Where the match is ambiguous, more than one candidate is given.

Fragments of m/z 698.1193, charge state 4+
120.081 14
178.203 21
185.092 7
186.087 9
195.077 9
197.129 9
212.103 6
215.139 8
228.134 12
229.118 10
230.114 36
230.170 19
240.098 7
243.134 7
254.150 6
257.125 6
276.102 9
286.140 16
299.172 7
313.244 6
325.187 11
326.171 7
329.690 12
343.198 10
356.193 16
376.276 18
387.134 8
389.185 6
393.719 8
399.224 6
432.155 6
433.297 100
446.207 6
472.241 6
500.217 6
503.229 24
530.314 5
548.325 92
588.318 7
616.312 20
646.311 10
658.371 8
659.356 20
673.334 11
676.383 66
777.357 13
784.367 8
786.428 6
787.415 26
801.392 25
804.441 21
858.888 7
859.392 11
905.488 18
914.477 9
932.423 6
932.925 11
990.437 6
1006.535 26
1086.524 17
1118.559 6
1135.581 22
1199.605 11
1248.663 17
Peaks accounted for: {"y2": 433.297, "y3": 548.325, "y4": 676.383, "internal-TQ": 230.114, "y5-NH3": 787.415, "y7": 1006.535, "b7": 801.392, "b4": 503.229, "y8": 1135.581, "y5": 804.441, "b5": 616.312, "y4-NH3": 659.356, "intact tag": 230.170, "y6": 905.488, "y1": 376.276, "b10": 1086.524, "y9": 1248.663, "internal-IDG": 286.140, "b3": 356.193, "b2": 228.134, "y4-H2O^2+": 329.690, "b6": 673.334, "internal-ITQ-H2O": 325.187, "b11": 1199.605, "internal-ITQ": 343.198, "internal-ID": 229.118, "internal-IT-H2O": 197.129, "b8": 914.477, "internal-GQ": 186.087, "internal-QM[Oxidation]": 276.102, "b7-NH3": 784.367, "internal-IT": 215.139, "y4-H2O": 658.371, "y5-H2O^2+": 393.719, "internal-IGQ": 299.172, "a5": 588.318, "internal-LE": 243.134, "y8-NH3": 1118.559, "internal-QM[Oxidation]IG": 446.207, "internal-IDGL": 399.224, "internal-QQ": 257.125, "internal-QM[Oxidation]I": 389.185, "y5-H2O": 786.428, "internal-TQ-H2O": 212.103, "internal-TQLE": 472.241, "y3-H2O": 530.314}
Likeliest peptide: VQQM[Oxidation]IGQIDGLITQLETTQQDGK[TMT6plex]
Est. probability: 0.99
Modified residues: oxidation on M4 and a TMT 6/10/11-plex tag on K23
Theoretical neutral mass: 2788.4480 Da
Share of listed intensity explained: 84%
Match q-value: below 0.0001
Organism: Mus musculus
Measured neutral mass: 2788.448 Da
Order not shown by the fragments: V1-Q2, D9-G10, I12-Q14

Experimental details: The sample material stems from Mus musculus. Sample details: run type: fraction series; material: liver; genotype: Hlcs floxed; time: 24 h fasted; tmt mix: eGFP-injected control and iCre-injected Hlcs liver knockout; fraction: 16. Peptides were generated by digestion with trypsin. Precursors were fragmented using HCD; instrument: Orbitrap Fusion Lumos.